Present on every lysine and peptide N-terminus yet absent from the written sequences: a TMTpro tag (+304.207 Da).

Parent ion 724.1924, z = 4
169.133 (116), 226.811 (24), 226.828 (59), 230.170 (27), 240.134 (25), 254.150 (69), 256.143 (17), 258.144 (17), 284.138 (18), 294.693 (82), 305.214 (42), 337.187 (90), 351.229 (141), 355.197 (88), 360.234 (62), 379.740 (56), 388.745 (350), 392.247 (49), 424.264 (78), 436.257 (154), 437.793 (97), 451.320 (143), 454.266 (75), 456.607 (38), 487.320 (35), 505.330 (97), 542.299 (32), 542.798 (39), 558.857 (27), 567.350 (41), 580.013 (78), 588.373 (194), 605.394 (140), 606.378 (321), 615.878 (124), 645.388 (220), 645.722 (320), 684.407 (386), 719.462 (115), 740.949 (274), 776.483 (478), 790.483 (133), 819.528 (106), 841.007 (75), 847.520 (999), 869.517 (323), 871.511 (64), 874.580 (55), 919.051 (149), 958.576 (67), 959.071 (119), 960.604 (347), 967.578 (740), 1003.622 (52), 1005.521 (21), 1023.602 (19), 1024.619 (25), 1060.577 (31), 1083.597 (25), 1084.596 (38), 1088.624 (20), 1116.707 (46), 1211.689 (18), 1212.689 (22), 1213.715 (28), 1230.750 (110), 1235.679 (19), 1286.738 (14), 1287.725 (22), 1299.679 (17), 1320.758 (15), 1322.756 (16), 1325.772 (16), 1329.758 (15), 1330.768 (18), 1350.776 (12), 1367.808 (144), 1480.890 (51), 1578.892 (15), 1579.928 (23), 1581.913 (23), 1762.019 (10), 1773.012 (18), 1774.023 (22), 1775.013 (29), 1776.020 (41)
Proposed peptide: SLTLGAIPVGTVIHNIELRPGK
Probability: 99%
Other possibilities: none
Modified residues: only the fixed ones
Chemical formula: C119[13C]14H227N31[15N]4O35
Precursor error: -0.2 ppm
Intensity explained: 79%
Bond coverage: 19 of 21
From protein: Large ribosomal subunit protein uL2 (rplB, Q6MJ17)
Protein positions: 129-150
Taxon: Bdellovibrio bacteriovorus
Observed mass: 2892.740 Da
Termini: one end was not made by the enzyme
Residues whose order the peaks leave open: L18-R19, P20-G21
Interpreted peaks: 240.134 internal VGT-H2O, 254.150 internal PVG, 258.144 internal VGT, 305.214 whole tag, 355.197 internal PVGT, 392.247 b1, 424.264 internal LRPG, 437.793 y5^2, 451.320 y1, 454.266 internal PVGTV, 456.607 y9^3, 487.320 b2-H2O, 505.330 b2, 558.857 y7^2, 567.350 internal PVGTVI, 580.013 y13^3, 588.373 b3-H2O, 605.394 y3, 606.378 b3, 615.878 y8^2, 645.388 y15^3, 645.722 y15^3+i, 684.407 y9^2, 719.462 b4, 740.949 y10^2, 776.483 b5, 790.483 y11^2, 819.528 a6, 841.007 y12^2, 847.520 b6, 869.517 y13^2, 874.580 y5, 919.051 y14^2, 958.576 y15-H2O^2, 959.071 y15-NH3^2, 960.604 b7, 967.578 y15^2, 1003.622 y6, 1116.707 y7, 1213.715 y8-NH3, 1230.750 y8, 1350.776 y9-NH3, 1367.808 y9, 1480.890 y10

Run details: The proteins underwent trypsin digestion. MS used: Orbitrap Fusion Lumos.